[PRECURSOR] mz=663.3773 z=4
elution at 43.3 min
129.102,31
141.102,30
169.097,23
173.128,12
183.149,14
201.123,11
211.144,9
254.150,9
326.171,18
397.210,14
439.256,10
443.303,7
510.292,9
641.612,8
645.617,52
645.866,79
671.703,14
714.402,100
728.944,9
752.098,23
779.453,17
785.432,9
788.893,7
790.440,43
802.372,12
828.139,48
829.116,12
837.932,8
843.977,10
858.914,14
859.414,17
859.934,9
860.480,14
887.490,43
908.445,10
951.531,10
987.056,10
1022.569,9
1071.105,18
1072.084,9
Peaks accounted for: 443.303 y7++ | 779.453 y13++ | 843.977 y14++ | 887.490 y15++ | 951.531 y16++ | 987.056 y17++ | 1022.569 y18++ | 1071.105 y19++ | 714.402 y19+++ | 752.098 y20+++ | 790.440 y21+++ | 828.139 y22+++ | 860.480 y23+++ | 645.617 y23++++ | 169.097 b2 | 397.210 b4 | 510.292 b5 | 439.256 b9++ | 129.102 y1-H2O | 141.102 a2 | 173.128 int(SI-CO) | 183.149 int(PL-CO) | 201.123 int(SI) | 211.144 int(PL) | 326.171 int(PLD) | 645.866 y23++++ isotope
Best candidate: APLDLPAAKSETEALEELRSILRK 99%
Mods: none
Chemical formula: C116H200N32O38
Monoisotopic mass: 2649.4701 Da
Error: +3.8 ppm
Intensity explained: 82%
Backbone bonds with an ion: 12 of 23
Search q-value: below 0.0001
Source protein: Glycine dehydrogenase (decarboxylating) (gcvP, B2UNH4)
Position in protein: 47-70
Species: Akkermansia muciniphila
Measured neutral mass: 2649.480 Da

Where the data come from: Species of origin: Akkermansia muciniphila ATCC BAA-835. Conditions of this sample: strain: MucT (ATCC BAA-835); material: cells; medium: basal medium; treatment: vehicle control; time: 21 h. Digest: trypsin. Run on Orbitrap Exploris 480, fragmented with HCD.